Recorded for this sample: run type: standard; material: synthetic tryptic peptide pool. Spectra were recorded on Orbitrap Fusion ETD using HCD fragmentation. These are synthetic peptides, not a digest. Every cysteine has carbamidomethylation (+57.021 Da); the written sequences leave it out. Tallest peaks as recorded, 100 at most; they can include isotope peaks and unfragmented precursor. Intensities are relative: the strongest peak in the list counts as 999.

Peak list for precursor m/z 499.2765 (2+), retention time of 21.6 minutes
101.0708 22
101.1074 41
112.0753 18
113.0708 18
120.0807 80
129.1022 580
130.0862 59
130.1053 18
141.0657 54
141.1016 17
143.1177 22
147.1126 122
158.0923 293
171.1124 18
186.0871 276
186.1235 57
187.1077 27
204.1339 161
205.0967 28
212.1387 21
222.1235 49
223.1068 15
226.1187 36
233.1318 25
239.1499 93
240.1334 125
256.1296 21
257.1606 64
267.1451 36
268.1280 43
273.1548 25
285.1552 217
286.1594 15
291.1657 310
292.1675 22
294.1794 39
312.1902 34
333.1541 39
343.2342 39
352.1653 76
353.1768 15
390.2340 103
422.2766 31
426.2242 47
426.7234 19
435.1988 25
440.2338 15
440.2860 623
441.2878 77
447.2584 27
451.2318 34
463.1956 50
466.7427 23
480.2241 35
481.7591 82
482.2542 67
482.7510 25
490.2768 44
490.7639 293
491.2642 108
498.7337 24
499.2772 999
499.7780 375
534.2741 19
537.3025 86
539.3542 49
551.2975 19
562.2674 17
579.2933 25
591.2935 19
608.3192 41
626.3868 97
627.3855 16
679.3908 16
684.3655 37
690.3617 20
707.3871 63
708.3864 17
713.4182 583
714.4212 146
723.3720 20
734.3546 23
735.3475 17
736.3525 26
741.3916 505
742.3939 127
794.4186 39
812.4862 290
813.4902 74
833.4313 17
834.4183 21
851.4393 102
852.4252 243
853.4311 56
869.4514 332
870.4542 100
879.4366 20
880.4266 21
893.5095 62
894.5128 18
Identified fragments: {"147.1126": "y1 +K", "204.1339": "y2 +G", "291.1657": "y3 +S", "390.2340": "y4 +V", "537.3025": "y5 +F", "684.3655": "y6 +F", "741.3916": "y7 +G", "869.4514": "y8 +Q", "257.1606": "b2 +KQ", "608.3192": "b5 +GFF", "707.3871": "b6 +V", "794.4186": "b7 +S", "851.4393": "b8 +G", "426.2242": "b8^2", "129.1022": "y1-18", "130.0862": "y1-17", "186.1235": "y2-18", "187.1077": "y2-17", "273.1548": "y3-18", "852.4252": "y8-17", "239.1499": "b2-18", "240.1334": "b2-17", "222.1235": "b4-18^2", "591.2935": "b5-17", "690.3617": "b6-17", "833.4313": "b8-18", "834.4183": "b8-17", "101.1074": "a1", "679.3908": "a6", "490.7639": "p-17^2", "499.2772": "p^2", "158.0923": "int. QG-28", "186.0871": "int. QG", "205.0967": "int. GF", "333.1541": "int. QGF", "352.1653": "int. GFF", "451.2318": "int. GFFV", "480.2241": "int. QGFF", "101.0708": "immonium Q", "120.0807": "immonium F", "130.1053": "y1-18 M+1", "292.1675": "y3 M+1", "426.7234": "b8^2 M+1", "491.2642": "p-17^2 M+1", "499.7780": "p^2 M+1", "708.3864": "b6 M+1", "742.3939": "y7 M+1", "853.4311": "y8-17 M+1", "870.4542": "y8 M+1"}
Leading candidate: KQGFFVSGK (0.99)
Formula: C47H72N12O12
Neutral mass: 996.538 Da
Termini: one end was not made by the enzyme
Residues whose order the peaks leave open: none